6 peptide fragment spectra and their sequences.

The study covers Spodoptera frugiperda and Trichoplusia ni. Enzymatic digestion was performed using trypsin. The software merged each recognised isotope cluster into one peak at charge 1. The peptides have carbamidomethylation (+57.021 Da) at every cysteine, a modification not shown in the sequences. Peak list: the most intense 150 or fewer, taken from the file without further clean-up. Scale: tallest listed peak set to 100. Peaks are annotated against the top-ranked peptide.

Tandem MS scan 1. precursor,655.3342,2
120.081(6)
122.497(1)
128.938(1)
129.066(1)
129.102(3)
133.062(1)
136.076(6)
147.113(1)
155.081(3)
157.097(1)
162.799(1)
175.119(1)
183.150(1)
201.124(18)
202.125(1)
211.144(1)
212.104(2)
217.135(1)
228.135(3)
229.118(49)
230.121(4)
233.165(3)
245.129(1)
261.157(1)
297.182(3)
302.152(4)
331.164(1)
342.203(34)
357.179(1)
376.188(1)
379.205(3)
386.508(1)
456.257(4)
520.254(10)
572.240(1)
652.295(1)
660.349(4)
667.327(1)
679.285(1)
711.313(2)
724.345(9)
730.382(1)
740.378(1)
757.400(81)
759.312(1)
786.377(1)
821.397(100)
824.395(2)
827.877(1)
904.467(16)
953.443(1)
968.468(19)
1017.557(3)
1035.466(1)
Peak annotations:
mz,ion
821.397,y_7
757.400,y_7-CH4SO
229.118,b_2
342.203,b_3
968.468,y_8
201.124,a_2
904.467,y_8-CH4SO
520.254,y_4
724.345,y_6
120.081,immonium F
456.257,y_4-CH4SO
302.152,int. FPG
230.121,b_2 isotope
660.349,y_6-CH4SO
155.081,int. PG
1017.557,y_9-CH4SO
245.129,int. FP
217.135,int. FP-CO
667.327,y_5
175.119,y_1
202.125,a_2 isotope
Sequence: DLLFPGFPTM(+15.99)R (confident)
Modifications: oxidation on M10; Elemental formula: C61H92N14O16S; Explained intensity: 89%

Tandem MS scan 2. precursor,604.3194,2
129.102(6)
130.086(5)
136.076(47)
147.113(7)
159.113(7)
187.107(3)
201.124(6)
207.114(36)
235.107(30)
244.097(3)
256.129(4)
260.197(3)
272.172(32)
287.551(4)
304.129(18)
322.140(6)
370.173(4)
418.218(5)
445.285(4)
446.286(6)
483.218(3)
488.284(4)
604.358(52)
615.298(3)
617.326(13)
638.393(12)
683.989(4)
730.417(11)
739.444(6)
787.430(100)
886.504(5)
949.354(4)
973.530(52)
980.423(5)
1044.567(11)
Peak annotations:
mz,ion
787.430,y_7
973.530,y_9
136.076,immonium Y
207.114,a_2
235.107,b_2
304.129,b_3-H2O
617.326,y_5
730.417,y_6
1044.567,y_10
159.113,int. SV-CO
147.113,y_1
322.140,b_3
129.102,y_1-H2O
130.086,y_1-NH3
886.504,y_8
488.284,y_4
187.107,int. SV
260.197,y_2
Sequence: YASVGIENNLK (confident)
Modifications: none; Elemental formula: C53H86N14O18; Explained intensity: 70%

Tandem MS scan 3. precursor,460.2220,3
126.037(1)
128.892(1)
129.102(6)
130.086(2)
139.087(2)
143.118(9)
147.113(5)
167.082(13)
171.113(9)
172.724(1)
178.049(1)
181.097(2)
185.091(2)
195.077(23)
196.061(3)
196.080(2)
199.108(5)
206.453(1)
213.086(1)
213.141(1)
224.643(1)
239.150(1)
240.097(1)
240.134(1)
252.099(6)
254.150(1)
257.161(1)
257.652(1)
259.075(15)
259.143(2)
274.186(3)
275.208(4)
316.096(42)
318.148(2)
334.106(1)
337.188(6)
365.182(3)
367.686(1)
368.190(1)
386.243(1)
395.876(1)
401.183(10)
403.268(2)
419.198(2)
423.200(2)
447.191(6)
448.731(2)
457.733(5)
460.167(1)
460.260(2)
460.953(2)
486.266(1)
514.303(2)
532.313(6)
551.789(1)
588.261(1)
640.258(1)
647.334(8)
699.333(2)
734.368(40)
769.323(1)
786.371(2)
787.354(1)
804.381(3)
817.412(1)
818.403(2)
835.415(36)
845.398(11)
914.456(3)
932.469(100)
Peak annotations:
mz,ion
932.469,y_8
316.096,b_3-H2O
734.368,y_6
835.415,y_7
259.075,b_2-H2O
171.113,int. GL
143.118,int. GL-CO
647.334,y_5
447.191,b_4
129.102,y_1-H2O
532.313,y_4
457.733,y_8-H2O++
147.113,y_1
199.108,int. PT
275.208,y_2
914.456,y_8-H2O
403.268,y_3
419.198,a_4
130.086,y_1-NH3
318.148,int. M(+15.99)GL
181.097,int. PT-H2O
514.303,y_4-H2O
551.789,y_10++
460.167,int. SDEQ
386.243,y_3-NH3
213.086,b_2-CH4SO
257.161,int. QK
817.412,y_7-H2O
334.106,b_3
367.686,y_6++
257.652,y_4-H2O++
Sequence: EM(+15.99)GLPTSDEQKK (confident)
Modifications: oxidation on M2; Elemental formula: C56H95N15O23S; Explained intensity: 73%

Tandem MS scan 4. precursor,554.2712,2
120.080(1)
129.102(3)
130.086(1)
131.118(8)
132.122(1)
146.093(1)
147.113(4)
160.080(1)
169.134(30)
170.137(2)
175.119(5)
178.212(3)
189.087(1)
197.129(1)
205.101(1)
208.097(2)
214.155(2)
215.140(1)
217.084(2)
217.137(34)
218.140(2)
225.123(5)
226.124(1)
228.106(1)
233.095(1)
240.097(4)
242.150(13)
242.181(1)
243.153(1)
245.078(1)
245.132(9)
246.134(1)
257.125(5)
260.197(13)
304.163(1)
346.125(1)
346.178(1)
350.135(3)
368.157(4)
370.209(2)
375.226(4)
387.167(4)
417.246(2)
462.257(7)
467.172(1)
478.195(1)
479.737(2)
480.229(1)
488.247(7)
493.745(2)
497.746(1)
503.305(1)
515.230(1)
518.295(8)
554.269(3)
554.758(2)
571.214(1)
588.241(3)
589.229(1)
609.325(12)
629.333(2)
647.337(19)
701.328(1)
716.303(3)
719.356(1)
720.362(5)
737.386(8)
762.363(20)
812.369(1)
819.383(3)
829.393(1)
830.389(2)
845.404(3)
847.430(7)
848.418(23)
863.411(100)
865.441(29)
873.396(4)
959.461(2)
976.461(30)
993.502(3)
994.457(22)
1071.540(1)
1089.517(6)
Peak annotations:
mz,ion
863.411,y_7
217.137,a_2
994.457,y_8
762.363,y_6
647.337,y_5
245.132,b_2
518.295,y_4
175.119,y_1
554.269,parent++
845.404,y_7-H2O
417.246,y_3
218.140,a_2 isotope
217.084,int. TD
304.163,y_2
233.095,int. MT
346.125,int. TDE
346.178,b_3
205.101,int. MT-CO
197.129,int. TL-H2O
246.134,b_2 isotope
245.078,int. DE
215.140,int. TL
189.087,int. TD-CO
Sequence: LMTDETLER (confident)
Modifications: none; Elemental formula: C45H78N12O18S; Explained intensity: 45%

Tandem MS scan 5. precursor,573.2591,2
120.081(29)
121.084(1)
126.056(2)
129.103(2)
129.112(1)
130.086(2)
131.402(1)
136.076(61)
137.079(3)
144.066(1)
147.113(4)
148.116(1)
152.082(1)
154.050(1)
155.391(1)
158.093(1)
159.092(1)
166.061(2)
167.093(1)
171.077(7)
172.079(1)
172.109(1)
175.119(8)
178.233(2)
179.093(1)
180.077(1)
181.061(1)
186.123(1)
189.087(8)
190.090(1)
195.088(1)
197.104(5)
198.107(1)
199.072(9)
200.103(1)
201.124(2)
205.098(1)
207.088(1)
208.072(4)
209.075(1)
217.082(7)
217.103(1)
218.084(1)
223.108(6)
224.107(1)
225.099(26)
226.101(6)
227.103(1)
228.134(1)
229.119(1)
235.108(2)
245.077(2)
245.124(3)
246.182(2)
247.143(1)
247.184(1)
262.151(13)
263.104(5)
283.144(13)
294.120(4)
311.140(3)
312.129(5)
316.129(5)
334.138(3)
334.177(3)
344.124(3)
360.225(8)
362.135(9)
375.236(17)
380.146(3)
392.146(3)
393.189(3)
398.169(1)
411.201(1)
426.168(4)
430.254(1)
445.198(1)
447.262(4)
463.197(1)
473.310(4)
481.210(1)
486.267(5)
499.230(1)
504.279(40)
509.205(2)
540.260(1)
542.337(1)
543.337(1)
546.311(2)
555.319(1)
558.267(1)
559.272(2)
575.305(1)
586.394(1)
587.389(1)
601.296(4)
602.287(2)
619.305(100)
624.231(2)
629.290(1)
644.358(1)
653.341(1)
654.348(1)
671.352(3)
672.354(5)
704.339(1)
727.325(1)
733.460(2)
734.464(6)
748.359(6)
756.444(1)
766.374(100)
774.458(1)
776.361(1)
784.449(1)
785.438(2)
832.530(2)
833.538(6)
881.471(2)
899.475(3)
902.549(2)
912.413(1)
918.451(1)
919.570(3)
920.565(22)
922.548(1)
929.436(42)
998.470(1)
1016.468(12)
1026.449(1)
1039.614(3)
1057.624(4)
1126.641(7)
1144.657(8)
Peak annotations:
mz,ion
619.305,y_5
766.374,y_6
136.076,immonium Y
929.436,y_7
504.279,y_4
120.081,immonium F
375.236,y_3
262.151,y_2
283.144,int. YF-CO
1016.468,y_8
199.072,b_2-H2O
362.135,b_3-H2O
189.087,a_2
175.119,y_1
217.082,b_2
748.359,y_6-H2O
486.267,y_4-H2O
263.104,int. FD
601.296,y_5-H2O
426.168,int. YFD
392.146,int. FDE
137.079,immonium Y isotope
245.124,y_2-NH3
311.140,int. YF
380.146,b_3
245.077,int. DE
509.205,b_4-H2O
624.231,b_5-H2O
201.124,int. LS
235.108,int. FD-CO
121.084,immonium F isotope
158.093,y_1-NH3
398.169,int. SYF
912.413,y_7-NH3
218.084,b_2 isotope
190.090,a_2 isotope
Sequence: ESYFDELSR (confident)
Modifications: none; Elemental formula: C50H72N12O19; Explained intensity: 69%

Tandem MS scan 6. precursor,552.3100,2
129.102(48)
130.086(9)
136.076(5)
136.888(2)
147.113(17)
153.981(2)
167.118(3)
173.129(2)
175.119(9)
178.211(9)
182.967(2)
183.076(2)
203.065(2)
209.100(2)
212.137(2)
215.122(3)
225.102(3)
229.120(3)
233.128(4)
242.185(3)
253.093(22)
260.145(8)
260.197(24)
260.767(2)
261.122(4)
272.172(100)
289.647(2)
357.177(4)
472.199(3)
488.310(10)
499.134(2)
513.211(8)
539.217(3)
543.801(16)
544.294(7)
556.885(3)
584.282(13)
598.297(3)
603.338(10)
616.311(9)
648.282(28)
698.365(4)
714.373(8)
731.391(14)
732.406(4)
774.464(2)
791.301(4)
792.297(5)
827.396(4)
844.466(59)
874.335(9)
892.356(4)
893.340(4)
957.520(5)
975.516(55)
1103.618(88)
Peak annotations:
mz,ion
1103.618,parent
844.466,y_7
975.516,y_8
129.102,y_1-H2O
260.197,y_2
147.113,y_1
543.801,parent-NH3++
731.391,y_6
488.310,y_4
603.338,y_5
616.311,b_5
130.086,y_1-NH3
260.145,b_2
714.373,y_6-NH3
957.520,b_8
698.365,b_6-NH3
357.177,int. IQD
827.396,b_7-NH3
242.185,y_2-H2O
598.297,b_5-H2O
Sequence: KMIQDVELK (confident)
Modifications: none; Elemental formula: C48H86N12O15S; Explained intensity: 58%